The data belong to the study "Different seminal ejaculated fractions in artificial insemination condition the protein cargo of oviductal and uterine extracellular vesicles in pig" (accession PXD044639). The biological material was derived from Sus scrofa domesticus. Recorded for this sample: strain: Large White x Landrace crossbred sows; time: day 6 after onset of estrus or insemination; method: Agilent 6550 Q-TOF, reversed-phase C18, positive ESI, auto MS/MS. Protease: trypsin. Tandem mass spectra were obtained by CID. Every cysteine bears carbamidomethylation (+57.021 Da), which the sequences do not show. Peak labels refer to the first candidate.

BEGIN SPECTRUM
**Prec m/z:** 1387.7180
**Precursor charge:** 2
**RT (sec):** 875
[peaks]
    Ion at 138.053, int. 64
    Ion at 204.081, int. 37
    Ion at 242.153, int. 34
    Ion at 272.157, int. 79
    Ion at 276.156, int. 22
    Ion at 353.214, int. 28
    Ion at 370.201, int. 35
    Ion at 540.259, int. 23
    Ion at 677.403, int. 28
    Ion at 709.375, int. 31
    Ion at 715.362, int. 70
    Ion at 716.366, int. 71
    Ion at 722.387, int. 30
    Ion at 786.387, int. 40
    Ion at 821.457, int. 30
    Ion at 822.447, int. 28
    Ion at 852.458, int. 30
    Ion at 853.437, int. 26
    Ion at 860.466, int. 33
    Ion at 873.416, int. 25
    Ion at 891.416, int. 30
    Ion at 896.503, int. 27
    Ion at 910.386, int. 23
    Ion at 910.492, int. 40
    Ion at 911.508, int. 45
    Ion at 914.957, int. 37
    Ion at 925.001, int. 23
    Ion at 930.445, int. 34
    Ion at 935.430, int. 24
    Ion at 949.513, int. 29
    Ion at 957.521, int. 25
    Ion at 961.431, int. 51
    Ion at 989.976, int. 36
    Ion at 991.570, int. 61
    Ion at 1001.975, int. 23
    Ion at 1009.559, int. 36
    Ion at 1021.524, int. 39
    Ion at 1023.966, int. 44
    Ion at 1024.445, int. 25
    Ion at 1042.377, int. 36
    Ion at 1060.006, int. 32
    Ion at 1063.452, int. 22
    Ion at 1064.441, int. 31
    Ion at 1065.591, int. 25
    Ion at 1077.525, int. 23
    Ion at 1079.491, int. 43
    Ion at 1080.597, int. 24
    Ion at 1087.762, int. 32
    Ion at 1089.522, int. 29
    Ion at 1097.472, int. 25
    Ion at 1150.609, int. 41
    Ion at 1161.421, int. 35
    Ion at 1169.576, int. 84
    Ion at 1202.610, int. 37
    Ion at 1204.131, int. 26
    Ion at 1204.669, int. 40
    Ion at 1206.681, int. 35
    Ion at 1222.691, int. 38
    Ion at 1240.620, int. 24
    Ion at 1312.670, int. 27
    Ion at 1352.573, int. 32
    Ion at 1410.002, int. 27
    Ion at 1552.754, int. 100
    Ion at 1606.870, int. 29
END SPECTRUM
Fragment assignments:
| m/z | ion |
|---|---|
| 276.156 | y2 |
| 715.362 | y7 |
| 786.387 | y8 |
| 873.416 | y9 |
| 930.445 | y10 |
| 1169.576 | y13 |
| 1240.620 | y14 |
| 1552.754 | y18 |
| 1202.610 | y29²⁺ |
| 272.157 | b3 |
| 910.492 | b11 |
| 1009.559 | b12 |
| 1080.597 | b13 |
| 1222.691 | b15 |
| 353.214 | b4-H2O |
| 722.387 | b9-H2O |
| 821.457 | b10-H2O |
| 991.570 | b12-H2O |
| 1204.669 | b15-H2O |
Likeliest peptide: LASVPSGGAVAVAAAPGSAAPAAGSAPAAAEEK
Probability correct: 90%
Modifications: none; Mass error: -1.1 ppm; Cleavages seen: 13 of 32; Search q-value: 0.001; Observed mass: 2773.421 Da; Order taken from the database: L1-S3, P5-A11, P16-A19, P21-A23, P27-E31, E32-K33